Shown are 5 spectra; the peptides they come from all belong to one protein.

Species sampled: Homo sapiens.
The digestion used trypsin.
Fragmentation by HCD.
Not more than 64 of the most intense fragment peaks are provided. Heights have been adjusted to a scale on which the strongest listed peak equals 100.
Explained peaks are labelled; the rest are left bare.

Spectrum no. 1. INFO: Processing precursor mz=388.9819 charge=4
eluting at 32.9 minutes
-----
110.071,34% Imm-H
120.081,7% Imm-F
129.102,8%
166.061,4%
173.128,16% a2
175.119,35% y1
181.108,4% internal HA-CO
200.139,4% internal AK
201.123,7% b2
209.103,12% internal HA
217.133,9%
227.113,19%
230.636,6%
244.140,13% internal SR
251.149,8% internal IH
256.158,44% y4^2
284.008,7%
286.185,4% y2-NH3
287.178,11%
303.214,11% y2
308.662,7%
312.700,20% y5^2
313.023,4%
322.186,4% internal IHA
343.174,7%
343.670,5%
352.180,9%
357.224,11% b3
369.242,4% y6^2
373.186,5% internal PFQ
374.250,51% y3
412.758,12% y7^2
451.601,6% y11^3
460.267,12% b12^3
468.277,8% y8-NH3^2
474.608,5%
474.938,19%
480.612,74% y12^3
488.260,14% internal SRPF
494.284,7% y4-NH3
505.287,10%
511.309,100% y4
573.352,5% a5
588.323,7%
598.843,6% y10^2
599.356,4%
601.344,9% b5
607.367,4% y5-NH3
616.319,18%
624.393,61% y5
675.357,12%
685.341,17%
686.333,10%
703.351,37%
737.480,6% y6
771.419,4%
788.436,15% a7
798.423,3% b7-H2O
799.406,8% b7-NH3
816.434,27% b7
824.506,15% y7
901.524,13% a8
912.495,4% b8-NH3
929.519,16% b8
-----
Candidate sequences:
1. LSRPFQSIIHAKR (almost certain)

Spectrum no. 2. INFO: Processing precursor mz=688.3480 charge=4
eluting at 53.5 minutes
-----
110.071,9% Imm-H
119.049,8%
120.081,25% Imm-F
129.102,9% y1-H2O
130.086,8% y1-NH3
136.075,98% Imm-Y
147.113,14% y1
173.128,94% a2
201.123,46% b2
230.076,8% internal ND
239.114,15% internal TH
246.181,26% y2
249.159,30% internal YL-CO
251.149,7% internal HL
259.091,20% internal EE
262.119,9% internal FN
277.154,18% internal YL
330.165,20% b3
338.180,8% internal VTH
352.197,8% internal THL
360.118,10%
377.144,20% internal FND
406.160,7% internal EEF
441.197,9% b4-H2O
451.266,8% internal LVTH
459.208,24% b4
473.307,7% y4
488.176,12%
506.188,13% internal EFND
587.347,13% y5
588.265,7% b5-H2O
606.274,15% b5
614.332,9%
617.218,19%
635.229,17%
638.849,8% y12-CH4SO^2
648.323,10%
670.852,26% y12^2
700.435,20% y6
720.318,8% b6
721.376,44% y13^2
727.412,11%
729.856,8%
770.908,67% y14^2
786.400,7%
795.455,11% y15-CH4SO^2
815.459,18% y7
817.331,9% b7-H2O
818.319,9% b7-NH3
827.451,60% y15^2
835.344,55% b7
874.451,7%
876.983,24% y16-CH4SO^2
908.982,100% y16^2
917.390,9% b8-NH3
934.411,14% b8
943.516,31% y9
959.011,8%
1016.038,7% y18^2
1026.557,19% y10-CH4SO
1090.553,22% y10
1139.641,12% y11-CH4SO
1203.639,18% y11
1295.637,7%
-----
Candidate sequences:
1. SLEEFNDVYLVTHLM[Oxidation]GADLNNIVK (almost certain)

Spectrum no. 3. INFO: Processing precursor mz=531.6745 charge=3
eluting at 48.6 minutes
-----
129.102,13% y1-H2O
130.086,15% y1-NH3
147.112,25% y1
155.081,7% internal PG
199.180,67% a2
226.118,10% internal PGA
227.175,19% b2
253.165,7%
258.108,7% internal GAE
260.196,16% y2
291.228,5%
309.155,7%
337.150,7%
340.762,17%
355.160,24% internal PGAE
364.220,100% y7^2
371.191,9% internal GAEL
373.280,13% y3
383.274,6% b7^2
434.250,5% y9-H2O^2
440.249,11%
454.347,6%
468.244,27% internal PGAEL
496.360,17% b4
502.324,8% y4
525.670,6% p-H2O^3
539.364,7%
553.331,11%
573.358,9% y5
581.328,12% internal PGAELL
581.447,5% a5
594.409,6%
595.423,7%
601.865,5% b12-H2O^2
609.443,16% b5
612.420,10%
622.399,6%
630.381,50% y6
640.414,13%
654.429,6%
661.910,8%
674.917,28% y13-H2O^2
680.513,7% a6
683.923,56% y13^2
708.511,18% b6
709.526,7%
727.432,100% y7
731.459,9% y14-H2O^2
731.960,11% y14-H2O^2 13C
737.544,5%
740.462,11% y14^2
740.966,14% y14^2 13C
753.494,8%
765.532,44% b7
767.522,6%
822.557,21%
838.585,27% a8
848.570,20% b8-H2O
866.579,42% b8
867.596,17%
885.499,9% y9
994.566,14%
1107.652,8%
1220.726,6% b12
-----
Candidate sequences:
1. LILRLVGTPGAELLK (almost certain)

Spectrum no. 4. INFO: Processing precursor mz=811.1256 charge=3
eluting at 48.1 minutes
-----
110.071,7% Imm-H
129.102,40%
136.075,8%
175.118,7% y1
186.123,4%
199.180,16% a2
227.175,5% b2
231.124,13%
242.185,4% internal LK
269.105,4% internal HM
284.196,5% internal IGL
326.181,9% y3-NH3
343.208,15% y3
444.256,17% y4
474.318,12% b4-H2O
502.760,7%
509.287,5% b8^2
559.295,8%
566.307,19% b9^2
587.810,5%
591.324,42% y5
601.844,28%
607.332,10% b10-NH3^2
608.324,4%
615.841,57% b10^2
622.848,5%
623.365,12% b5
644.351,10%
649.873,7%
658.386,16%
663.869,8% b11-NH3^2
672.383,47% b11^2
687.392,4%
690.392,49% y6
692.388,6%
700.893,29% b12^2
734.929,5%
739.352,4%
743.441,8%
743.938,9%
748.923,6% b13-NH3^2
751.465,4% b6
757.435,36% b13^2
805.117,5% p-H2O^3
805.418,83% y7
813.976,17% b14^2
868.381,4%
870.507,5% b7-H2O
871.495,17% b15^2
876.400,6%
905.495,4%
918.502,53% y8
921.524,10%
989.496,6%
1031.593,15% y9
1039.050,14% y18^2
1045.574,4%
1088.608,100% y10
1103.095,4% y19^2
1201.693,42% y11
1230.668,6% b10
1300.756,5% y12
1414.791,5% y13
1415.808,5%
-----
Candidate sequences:
1. LLKHMKHENVIGLLDVFTPAR (almost certain)

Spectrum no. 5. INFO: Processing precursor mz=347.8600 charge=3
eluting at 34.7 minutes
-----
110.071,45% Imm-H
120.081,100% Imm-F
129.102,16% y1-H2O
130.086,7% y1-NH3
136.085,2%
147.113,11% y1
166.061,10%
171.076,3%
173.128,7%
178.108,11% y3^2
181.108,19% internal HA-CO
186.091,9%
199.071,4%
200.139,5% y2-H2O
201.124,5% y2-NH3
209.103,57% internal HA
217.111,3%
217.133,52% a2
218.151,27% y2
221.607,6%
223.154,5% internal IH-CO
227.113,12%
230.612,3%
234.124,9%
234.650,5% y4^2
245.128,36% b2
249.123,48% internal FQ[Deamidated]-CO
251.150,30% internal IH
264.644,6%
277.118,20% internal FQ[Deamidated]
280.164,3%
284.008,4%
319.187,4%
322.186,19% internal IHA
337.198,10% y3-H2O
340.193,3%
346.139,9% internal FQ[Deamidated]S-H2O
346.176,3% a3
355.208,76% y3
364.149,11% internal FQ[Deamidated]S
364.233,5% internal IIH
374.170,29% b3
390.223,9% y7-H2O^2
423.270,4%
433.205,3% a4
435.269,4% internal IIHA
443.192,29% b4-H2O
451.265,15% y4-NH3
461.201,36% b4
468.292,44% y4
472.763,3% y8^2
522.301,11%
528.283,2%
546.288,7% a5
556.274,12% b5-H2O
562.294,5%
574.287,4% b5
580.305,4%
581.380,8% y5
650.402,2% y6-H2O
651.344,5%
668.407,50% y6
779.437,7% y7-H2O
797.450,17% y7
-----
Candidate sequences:
1. PFQ[Deamidated]SIIHAK (highly likely)

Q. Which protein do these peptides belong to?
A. Mitogen-activated protein kinase 14 (MAPK14, Q16539).

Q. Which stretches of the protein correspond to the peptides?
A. LSRPFQSIIHAKR (55-67), PFQSIIHAK (58-66), LLKHMKHENVIGLLDVFTPAR (74-94), SLEEFNDVYLVTHLMGADLNNIVK (95-118), LILRLVGTPGAELLK (234-248).

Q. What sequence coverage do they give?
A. 73 of 360 residues (20%).